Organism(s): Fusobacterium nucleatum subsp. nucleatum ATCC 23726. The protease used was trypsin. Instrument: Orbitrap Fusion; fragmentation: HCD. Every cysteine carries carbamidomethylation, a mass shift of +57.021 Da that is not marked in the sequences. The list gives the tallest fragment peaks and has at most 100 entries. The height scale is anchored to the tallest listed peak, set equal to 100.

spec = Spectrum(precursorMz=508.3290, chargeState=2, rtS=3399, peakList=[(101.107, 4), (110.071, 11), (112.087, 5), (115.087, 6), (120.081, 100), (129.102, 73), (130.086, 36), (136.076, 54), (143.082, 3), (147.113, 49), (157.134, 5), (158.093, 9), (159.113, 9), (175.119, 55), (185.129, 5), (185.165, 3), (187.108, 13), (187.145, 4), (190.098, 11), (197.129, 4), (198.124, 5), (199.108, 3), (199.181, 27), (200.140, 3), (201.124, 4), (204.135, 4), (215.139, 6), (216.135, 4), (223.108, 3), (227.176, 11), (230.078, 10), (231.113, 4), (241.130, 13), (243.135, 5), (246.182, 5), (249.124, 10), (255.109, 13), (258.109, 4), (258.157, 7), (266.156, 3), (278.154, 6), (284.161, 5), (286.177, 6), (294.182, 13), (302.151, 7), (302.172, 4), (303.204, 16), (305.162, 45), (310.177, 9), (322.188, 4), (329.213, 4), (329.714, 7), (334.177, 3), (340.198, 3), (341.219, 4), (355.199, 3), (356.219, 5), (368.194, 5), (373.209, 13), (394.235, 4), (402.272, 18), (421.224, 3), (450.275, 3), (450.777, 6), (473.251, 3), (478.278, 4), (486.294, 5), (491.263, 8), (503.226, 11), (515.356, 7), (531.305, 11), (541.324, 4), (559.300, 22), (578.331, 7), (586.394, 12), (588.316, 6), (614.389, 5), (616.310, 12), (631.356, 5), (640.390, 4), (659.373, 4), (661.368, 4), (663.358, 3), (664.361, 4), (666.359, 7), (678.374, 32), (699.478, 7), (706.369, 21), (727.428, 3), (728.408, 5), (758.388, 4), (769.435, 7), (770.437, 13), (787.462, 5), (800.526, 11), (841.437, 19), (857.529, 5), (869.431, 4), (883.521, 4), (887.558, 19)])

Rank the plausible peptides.
- KSTLAIVGVK, firm, 99%

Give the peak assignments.
- a(1), 101.11
- y(1)-H2O, 129.10
- y(1)-NH3, 130.09
- y(1), 147.11
- b(2)-H2O, 198.12
- b(2)-NH3, 199.11
- b(2), 216.14
- y(2), 246.18
- y(3)-NH3, 286.18
- y(3), 303.20
- y(4), 402.27
- y(5), 515.36
- y(6), 586.39
- b(6), 614.39
- y(7), 699.48
- y(8), 800.53
- y(9), 887.56

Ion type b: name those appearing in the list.
b2 and b6.

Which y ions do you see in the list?
y1, y2, y3, y4, y5, y6, y7, y8 and y9.